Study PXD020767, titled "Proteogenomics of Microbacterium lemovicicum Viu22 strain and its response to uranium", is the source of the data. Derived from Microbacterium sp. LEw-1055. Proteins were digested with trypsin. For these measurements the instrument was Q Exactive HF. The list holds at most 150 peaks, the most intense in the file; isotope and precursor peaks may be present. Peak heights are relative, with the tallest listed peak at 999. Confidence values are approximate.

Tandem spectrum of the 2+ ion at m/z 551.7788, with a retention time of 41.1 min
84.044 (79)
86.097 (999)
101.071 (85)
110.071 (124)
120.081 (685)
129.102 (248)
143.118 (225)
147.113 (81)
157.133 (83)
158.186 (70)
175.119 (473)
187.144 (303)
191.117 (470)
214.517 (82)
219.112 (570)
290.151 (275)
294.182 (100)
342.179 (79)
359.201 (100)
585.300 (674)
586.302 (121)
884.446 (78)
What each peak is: Imm-F (120.081), y5 (585.300), b2 (219.112), y1 (175.119), a2 (191.117), b3 (290.151), y5 isotope (586.302), y3 (359.201), Imm-E-H2O (84.044), y3-NH3 (342.179), y8 (884.446)
Proposed peptide: AFAVEPEPSR - 0.99
Mods: none | Theoretical neutral mass: 1101.5455 Da | Mass error: -2.2 ppm | Intensity explained: 60% | Backbone bonds with an ion: 5 of 9 | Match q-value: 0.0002